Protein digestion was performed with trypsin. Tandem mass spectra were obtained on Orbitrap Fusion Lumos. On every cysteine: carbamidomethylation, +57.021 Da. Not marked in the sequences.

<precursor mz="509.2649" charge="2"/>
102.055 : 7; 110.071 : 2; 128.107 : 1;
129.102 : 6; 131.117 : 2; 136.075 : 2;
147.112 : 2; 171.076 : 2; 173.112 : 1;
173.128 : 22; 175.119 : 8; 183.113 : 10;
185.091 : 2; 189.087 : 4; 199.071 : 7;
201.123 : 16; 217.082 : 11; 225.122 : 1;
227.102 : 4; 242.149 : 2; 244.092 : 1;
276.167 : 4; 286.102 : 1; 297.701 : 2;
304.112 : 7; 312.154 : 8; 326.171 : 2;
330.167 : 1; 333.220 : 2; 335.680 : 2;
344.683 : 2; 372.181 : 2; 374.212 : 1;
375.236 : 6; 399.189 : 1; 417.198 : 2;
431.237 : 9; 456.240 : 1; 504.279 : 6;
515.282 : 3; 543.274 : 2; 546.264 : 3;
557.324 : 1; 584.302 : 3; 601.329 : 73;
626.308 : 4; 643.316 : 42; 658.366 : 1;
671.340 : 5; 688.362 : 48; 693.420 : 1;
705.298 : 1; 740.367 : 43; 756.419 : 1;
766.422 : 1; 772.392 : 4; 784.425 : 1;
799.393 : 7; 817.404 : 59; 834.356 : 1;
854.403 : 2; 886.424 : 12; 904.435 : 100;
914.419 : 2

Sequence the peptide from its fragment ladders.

Precursor record: m/z 509.2649 | charge 2+ | neutral mass 1016.515 Da.

The y-ion series, read from the C-terminus, with a start of 19.018 (water plus a proton):
y1 175.119: +156.101 = R
y2 276.167: +101.048 = T
y3 375.236: +99.069 = V
y4 504.279: +129.043 = E
y5 601.329: +97.050 = P
y6 688.362: +87.033 = S
y7 817.404: +129.042 = E
y8 904.435: +87.031 = S
Difference between MH+ and the last y ion: 113.09 = L/I

b ladder, read from the N-terminal end, beginning with a proton (1.007):
b2 201.123: +200.116 = maybe L/I + S, or T + V; order not shown
b3 330.167: +129.044 = E
b4 417.198: +87.031 = S

The matched sequence, ISESPEVTR, has a theoretical mass of 1016.514 Da. The ladders do not distinguish L from I.

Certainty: near certain
Ion assignments:
mz,ion
904.435,y8
601.329,y5
817.404,y7
688.362,y6
173.128,a2
201.123,b2
886.424,y8-H2O
217.082,internal-SE
183.113,b2-H2O
312.154,b3-H2O
175.119,y1
799.393,y7-H2O
102.055,imm(E)
199.071,internal-SE-H2O
304.112,internal-SES
504.279,y4
375.236,y3
671.340,y6-NH3
276.167,y2
189.087,internal-SE-CO
227.102,internal-PE
584.302,y5-NH3
344.683,y6++
326.171,internal-PEV
417.198,b4
335.680,y6-H2O++
185.091,internal-SP
330.167,b3
286.102,internal-SES-H2O
399.189,b4-H2O